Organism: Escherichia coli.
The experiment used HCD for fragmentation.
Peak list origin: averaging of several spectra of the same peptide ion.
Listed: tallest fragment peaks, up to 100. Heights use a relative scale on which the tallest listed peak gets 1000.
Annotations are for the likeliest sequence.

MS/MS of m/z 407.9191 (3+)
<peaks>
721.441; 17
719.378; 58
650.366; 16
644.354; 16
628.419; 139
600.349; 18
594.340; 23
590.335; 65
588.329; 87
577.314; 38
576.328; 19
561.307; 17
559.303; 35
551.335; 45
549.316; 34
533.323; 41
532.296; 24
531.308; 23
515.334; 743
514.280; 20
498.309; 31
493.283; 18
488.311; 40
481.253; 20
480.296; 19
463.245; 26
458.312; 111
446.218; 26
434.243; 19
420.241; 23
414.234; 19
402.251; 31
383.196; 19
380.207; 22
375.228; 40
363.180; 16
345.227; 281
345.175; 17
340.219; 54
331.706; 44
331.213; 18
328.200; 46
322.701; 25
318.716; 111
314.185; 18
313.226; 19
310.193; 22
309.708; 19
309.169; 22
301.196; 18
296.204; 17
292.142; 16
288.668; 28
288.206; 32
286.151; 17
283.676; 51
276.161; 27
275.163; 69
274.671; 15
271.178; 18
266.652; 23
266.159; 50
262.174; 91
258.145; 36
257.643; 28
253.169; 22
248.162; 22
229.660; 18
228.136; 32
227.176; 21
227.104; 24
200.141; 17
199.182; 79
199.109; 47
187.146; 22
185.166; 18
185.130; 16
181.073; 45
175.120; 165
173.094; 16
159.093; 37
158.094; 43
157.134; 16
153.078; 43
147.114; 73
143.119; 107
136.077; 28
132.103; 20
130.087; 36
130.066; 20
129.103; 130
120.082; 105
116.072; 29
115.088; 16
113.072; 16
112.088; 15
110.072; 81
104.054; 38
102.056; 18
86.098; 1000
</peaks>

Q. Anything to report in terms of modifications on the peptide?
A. Yes, modified as follows: carbamylation on T4.

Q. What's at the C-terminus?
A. That is arginine (R).

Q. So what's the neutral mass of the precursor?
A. Mass (neutral) 1220.735 Da, computed as (m/z − 1.00728) × 3.

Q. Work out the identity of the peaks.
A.
y1+ 175.120
y2+ 288.206
y3+ 345.227
y4+ 458.312
y4++ 229.660
y5+ 515.334
y6+ 628.419
b4+ 481.253
b5+ 594.340
y1-NH3+ 158.094
y2-NH3+ 271.178
y3-NH3+ 328.200
y5-NH3+ 498.309
b4-H2O+ 463.245
b5-H2O+ 576.328
b5-NH3+ 577.314
b5-H2O++ 288.668
int LL-CO 199.182
int KA 200.141
int LL 227.176
int GLG 228.136
int T(carb)L 258.145
imm L/I 86.098
imm H 110.072
imm R-NH3 112.088

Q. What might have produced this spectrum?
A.
1. HKAT(carb)LLGLGLR: 99%